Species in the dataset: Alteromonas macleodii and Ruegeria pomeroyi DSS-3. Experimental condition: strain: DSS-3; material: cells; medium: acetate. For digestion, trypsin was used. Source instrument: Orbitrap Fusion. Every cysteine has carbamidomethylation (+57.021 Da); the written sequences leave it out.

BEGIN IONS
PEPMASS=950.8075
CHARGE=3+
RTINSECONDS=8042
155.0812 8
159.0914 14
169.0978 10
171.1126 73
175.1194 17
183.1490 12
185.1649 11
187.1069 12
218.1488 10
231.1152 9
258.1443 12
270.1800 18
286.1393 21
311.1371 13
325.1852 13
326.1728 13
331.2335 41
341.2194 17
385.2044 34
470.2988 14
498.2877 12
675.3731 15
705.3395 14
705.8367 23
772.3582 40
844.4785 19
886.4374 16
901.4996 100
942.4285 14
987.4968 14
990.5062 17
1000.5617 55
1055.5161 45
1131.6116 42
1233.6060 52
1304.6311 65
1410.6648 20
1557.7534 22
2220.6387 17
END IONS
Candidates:
* AVVAGEYDHLPEGAFYMVGGIDEVIAK [90%]
Formula: C130H196N30O40S; Monoisotopic mass: 2849.3946 Da; Bond coverage: 12 of 26; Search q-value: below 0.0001; Precursor neutral mass: 2849.401 Da; Residues whose order the peaks leave open: A1-V2, G5-H9, P11-A14, F15-Y16, G20-V24, A26-K27
Fragment annotation: 218.15: y2, 331.23: y3, 844.48: y8, 901.50: y9, 1000.56: y10, 1131.61: y11, 171.11: b2, 270.18: b3, 341.22: b4, 942.43: b9, 1055.52: b10, 705.34: b14^2, 231.12: internal-MV, 286.14: internal-GID, 311.14: internal-FY, 705.84: b14^2 13C